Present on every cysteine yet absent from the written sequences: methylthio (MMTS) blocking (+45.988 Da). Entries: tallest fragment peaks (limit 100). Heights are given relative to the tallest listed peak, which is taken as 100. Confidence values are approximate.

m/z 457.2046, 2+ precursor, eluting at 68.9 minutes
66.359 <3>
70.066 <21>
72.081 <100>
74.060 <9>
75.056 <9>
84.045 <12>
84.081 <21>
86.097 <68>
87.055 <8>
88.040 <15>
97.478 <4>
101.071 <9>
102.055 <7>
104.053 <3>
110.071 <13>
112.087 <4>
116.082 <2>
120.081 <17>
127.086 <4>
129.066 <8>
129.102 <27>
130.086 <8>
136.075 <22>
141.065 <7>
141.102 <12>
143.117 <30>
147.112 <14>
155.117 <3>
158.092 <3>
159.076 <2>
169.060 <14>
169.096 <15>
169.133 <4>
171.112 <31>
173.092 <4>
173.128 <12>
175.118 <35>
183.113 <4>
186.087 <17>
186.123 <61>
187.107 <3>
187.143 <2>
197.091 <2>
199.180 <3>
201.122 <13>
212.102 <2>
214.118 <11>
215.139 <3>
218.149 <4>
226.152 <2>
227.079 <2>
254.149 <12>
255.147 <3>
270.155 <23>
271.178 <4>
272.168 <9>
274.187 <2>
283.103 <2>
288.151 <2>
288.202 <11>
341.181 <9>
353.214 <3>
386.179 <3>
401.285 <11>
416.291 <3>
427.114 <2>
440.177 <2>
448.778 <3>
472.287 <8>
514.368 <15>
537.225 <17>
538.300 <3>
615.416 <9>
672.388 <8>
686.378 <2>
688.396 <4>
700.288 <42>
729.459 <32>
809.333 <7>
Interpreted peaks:
175.118 → y1 +R
274.187 → y2 +V
537.225 → y4 +CN
700.288 → y5 +Y
214.118 → b2 +NV
158.092 → y1-NH3
197.091 → b2-NH3
87.055 → a1
186.123 → a2
72.081 → Imm-V
112.087 → Imm-R-NH3
136.075 → Imm-Y
Top candidate: NVYCNVR
Chance of being right: 75%
Close rivals: another sequence or form (25%)

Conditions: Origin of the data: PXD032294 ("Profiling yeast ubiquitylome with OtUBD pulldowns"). The sample was obtained from Saccharomyces cerevisiae. The sample: material: whole cell lysate, affinity pulldown eluate; medium: YPD; time: mid-exponential phase. Protease used: trypsin. Instrument | Q Exactive.